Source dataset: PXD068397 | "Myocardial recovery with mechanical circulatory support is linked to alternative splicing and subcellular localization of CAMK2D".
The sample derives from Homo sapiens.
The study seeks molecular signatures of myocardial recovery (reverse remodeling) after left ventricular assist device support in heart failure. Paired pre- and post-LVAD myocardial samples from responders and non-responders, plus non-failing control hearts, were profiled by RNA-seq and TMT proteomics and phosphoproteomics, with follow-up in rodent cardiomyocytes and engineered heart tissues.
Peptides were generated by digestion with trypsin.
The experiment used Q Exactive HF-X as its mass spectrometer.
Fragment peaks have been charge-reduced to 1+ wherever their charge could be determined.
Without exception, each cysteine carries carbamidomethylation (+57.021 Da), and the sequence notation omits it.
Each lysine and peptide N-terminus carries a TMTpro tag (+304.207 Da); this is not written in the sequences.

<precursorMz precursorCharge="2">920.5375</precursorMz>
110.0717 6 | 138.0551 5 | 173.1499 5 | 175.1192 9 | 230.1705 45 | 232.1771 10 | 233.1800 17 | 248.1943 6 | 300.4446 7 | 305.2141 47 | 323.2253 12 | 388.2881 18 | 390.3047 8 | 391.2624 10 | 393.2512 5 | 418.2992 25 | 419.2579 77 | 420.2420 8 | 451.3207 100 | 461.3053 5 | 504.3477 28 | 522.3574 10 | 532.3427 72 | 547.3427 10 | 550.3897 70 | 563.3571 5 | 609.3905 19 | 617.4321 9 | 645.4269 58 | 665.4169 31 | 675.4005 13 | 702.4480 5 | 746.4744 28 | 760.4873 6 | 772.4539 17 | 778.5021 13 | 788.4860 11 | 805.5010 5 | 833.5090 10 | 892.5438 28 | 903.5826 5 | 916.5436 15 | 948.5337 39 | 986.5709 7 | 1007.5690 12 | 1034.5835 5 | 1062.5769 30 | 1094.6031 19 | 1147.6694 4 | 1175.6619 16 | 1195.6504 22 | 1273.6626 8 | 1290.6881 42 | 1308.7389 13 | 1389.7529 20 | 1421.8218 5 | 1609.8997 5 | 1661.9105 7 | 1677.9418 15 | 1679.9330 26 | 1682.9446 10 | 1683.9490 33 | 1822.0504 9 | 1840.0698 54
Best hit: NILTSN[Deamidated]NIDVK, probability 99%
Chemical formula: C68[13C]14H140N16[15N]4O26
Calculated mass: 1839.0599 Da
Explained intensity: 68%
Backbone bonds with an ion: 10 of 10
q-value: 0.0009
Source protein: Apolipoprotein D (APOD, P05090)
Protein's organism: Homo sapiens
Neutral mass: 1839.060 Da
Stretches of unproven order: none
Explained peaks:
cleaved tag: 305.2141
a1: 391.2624
b1: 419.2579
y1: 451.3207
a2: 504.3477
b2: 532.3427
y2: 550.3897
a3: 617.4321
b3: 645.4269
y3: 665.4169
b4: 746.4744
y4-H2O: 760.4873
y4: 778.5021
b5: 833.5090
y5: 892.5438
b6: 948.5337
y6: 1007.5690
a7: 1034.5835
b7: 1062.5769
y7: 1094.6031
a8: 1147.6694
b8: 1175.6619
y8: 1195.6504
b9-NH3: 1273.6626
b9: 1290.6881
y9: 1308.7389
b10: 1389.7529
y10: 1421.8218
parent: 1840.0698